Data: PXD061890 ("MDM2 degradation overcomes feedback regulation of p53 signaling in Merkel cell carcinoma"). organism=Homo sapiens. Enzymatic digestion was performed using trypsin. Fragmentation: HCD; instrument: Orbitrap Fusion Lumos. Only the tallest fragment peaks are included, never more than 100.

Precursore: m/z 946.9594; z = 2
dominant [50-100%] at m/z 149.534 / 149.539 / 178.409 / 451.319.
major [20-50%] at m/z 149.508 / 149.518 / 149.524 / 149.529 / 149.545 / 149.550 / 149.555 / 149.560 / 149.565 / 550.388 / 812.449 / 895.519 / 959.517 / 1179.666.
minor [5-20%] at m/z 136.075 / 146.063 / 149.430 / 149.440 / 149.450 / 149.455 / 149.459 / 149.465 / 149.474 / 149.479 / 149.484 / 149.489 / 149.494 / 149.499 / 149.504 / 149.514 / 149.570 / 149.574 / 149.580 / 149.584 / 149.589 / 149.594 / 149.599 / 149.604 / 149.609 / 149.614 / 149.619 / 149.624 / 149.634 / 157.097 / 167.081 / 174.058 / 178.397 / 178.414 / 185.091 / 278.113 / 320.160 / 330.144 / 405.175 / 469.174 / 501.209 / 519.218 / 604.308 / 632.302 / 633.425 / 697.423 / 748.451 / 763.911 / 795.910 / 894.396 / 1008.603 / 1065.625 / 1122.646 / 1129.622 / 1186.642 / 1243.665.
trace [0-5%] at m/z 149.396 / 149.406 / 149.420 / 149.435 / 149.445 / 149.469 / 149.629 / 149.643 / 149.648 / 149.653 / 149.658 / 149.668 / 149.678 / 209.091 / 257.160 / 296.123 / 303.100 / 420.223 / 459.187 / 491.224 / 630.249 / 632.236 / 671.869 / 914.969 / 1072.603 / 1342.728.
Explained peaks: [(451.319, "y(1) +K(+304.21)"), (550.388, "y(2) +V"), (697.423, "y(3) +M(+15.99)"), (812.449, "y(4) +D"), (959.517, "y(5) +F"), (1072.603, "y(6) +L"), (1129.622, "y(7) +G"), (1186.642, "y(8) +G"), (1243.665, "y(9) +G"), (795.910, "y(12)++ +PSY"), (174.058, "b(1) +(+42.01)-M"), (303.100, "b(2) +E"), (633.425, "y(3)-CH4SO"), (748.451, "y(4)-CH4SO"), (895.519, "y(5)-CH4SO"), (1008.603, "y(6)-CH4SO"), (1065.625, "y(7)-CH4SO"), (1122.646, "y(8)-CH4SO"), (1179.666, "y(9)-CH4SO"), (1342.728, "y(10)-CH4SO"), (763.911, "y(12)-CH4SO++"), (469.174, "b(4)-H2O"), (632.236, "b(5)-H2O"), (146.063, "a(1)"), (136.075, "immonium Y")]
Call: (+42.01)-MEPSYGGGLFDM(+15.99)VK(+304.21)
Probability: 99%
Close rivals: none close
PTMs: acetylation on the N-terminus, oxidation on M12 and a TMTpro tag on K14
Chemical formula: C78[13C]7H130N16[15N]2O26S2
Source protein: Auxilin (DNAJC6, O75061)
Precursor neutral mass: 1891.904 Da